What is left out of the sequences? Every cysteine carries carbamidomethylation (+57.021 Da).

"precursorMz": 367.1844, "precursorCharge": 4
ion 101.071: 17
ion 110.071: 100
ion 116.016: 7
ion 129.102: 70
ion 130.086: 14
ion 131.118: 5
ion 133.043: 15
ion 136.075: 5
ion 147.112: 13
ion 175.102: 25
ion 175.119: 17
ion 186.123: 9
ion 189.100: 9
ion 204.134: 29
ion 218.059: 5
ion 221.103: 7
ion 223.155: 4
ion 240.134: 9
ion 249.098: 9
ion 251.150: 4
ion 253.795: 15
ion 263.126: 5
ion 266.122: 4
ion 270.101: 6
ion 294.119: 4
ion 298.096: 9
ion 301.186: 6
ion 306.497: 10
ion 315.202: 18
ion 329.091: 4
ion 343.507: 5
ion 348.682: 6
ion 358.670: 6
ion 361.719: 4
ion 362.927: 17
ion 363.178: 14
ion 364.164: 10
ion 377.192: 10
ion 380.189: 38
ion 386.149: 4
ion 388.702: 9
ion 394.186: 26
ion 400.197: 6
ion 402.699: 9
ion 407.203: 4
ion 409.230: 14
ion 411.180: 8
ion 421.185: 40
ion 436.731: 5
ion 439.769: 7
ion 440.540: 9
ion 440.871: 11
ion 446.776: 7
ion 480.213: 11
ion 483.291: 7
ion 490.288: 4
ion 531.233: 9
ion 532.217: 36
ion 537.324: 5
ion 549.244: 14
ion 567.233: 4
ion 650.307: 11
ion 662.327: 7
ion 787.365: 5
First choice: KQHICHIQGCGK, probability 0.99
Elemental formula: C60H100N22O17S2
Theoretical neutral mass: 1464.7078 Da
Intensity explained: 68%
Cleavages seen: 8 of 11
Organism: Homo sapiens
Matched peaks: imm H 110.071, y1-H2O 129.102, y4 421.185, y5-NH3 532.217, y2 204.134, b6-NH3++ 394.186, precursor-NH3++++ 362.927, imm Q 101.071, imm C(cam) 133.043, y5 549.244, precursor-NH3++++ iso1 363.178, y1-NH3 130.086, y1 147.112, b11+++ iso1 440.871, b5-NH3 650.307, y8++ 480.213, y3 364.164, b3-NH3 377.192, b7+++ 306.497, b6++ 402.699, b2-NH3 240.134, y2-H2O 186.123, int(CH) 298.096, b3-NH3++ 189.100, b11+++ 440.540, int(HIC) 411.180, y6 662.327, y7++ 400.197, int(CH-CO) 270.101, b6-NH3 787.365, int(GC) 218.059, int(HI) 251.150, int(QH) 266.122, int(HI-CO) 223.155

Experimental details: Organism: Homo sapiens. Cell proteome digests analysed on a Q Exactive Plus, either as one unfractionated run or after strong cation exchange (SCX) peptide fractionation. The sample was digested using trypsin. The technique used to fragment the peptides was HCD.